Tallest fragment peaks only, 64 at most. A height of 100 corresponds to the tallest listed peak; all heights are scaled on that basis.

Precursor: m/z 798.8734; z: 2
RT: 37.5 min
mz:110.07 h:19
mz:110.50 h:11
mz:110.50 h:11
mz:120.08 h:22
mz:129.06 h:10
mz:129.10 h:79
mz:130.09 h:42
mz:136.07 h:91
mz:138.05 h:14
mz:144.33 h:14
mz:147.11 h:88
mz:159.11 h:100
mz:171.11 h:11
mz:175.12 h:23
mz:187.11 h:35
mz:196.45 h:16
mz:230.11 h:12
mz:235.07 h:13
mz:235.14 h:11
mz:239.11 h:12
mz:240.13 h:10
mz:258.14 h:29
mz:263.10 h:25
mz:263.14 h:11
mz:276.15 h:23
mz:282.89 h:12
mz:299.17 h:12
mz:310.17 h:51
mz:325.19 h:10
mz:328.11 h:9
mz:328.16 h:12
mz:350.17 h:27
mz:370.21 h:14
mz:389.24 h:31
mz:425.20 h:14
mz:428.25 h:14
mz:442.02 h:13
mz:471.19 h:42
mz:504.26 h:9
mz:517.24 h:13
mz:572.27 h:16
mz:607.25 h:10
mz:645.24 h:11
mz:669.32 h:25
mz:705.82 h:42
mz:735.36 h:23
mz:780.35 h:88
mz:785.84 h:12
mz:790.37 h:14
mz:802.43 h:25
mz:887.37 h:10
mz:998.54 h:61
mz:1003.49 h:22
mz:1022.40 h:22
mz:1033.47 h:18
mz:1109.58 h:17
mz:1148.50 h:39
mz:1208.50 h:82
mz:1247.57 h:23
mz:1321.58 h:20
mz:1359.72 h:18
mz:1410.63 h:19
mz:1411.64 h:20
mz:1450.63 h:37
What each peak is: y1-H2O = 129.10; y1-NH3 = 130.09; imm. Y = 136.07; y1 = 147.11; a2 = 159.11; b2 = 187.11; int. VY-CO = 235.14; y2-H2O = 258.14; int. VY = 263.14; y2 = 276.15; b3 = 350.17; y3 = 389.24; b7^2 = 425.20; y4 = 504.26; y8^2 = 517.24; y11^2 = 705.82; y8 = 1033.47; y9 = 1148.50; b10 = 1208.50; y10 = 1247.57; b11 = 1321.58; y11 = 1410.63; y11 isotope = 1411.64; b12 = 1450.63
Leading candidate: SVYVDERDEDLEK [high]
Formula: C67H105N17O28 | Theoretical neutral mass: 1595.7315 Da | Precursor error: +0.5 ppm | Explained intensity: 54% | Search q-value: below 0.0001 | Protein: Zinc finger CCCH domain-containing protein 15 (ZC3H15, A0A671VK79) | Taxon: Sparus aurata | Neutral mass: 1595.732 Da

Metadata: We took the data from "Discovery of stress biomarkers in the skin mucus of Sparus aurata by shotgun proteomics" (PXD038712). The biological source of the sample is Sparus aurata. Conditions of this sample: material: skin mucus; treatment: hypoxia. Cleavage enzyme: trypsin. Instrument = Q Exactive.